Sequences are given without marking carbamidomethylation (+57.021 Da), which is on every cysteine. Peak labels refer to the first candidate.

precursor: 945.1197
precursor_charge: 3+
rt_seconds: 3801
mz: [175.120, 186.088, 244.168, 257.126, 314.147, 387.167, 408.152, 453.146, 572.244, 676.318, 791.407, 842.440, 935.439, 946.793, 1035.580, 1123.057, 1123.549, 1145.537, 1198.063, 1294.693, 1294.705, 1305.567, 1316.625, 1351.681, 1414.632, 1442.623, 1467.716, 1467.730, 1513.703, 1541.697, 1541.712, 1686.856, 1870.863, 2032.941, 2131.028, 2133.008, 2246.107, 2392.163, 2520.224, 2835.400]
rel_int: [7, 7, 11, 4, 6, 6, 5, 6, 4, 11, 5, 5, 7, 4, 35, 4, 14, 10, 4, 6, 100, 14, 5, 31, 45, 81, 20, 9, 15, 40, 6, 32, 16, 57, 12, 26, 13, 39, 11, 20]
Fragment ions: y1 (175.120); b2 (186.088); b3 (314.147); int. YCE (453.146); b5-17 (572.244); y16^2 (935.439); y19^2 (1123.057); y13 (1467.716); y17 (2032.941); y20 (2392.163); y21 (2520.224)
Best hit: ANQQFLVYCEIDGSGNGW[Oxidation]TVFQKR - 35%

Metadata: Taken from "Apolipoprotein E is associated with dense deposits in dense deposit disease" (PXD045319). Sample source (organism): Homo sapiens. Recorded for this sample: material: laser-microdissected glomeruli (FFPE kidney biopsy); clinical group: dense deposit disease. Protease: trypsin.